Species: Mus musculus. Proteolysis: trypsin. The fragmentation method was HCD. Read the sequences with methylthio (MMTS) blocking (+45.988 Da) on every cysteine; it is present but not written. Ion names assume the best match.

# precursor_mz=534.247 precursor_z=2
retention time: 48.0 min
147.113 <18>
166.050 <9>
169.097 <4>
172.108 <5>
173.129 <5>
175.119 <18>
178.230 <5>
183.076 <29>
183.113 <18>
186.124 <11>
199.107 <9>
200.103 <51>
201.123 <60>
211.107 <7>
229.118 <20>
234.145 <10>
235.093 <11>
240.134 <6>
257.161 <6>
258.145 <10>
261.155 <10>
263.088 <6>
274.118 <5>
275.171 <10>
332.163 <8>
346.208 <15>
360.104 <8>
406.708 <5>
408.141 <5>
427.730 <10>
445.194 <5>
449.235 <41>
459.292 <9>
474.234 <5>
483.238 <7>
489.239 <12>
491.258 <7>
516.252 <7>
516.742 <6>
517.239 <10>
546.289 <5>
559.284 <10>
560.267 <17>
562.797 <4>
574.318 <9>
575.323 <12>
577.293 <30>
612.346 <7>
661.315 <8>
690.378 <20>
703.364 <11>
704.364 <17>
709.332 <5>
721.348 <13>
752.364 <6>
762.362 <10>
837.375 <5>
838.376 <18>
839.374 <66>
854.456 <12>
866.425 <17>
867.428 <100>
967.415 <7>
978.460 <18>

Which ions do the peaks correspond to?
147.113 y(1)+; 234.145 y(2)+; 449.235 y(4)+; 577.293 y(5)+; 690.378 y(6)+; 839.374 y(7)+; 229.118 b(2)+; 559.284 y(5)-H2O+; 560.267 y(5)-NH3+; 211.107 b(2)-H2O+; 360.104 b(3)-H2O+; 201.123 a(2)+

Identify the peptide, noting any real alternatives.
EVCLQSQSK
Reliability: 99%
Further peaks fit a co-eluting peptide: AQYEDIAQK [z=2] - 200.103 b(2)+; 275.171 y(2)+; 346.208 y(3)+; 459.292 y(4)+; 574.318 y(5)+; 703.364 y(6)+; 866.425 y(7)+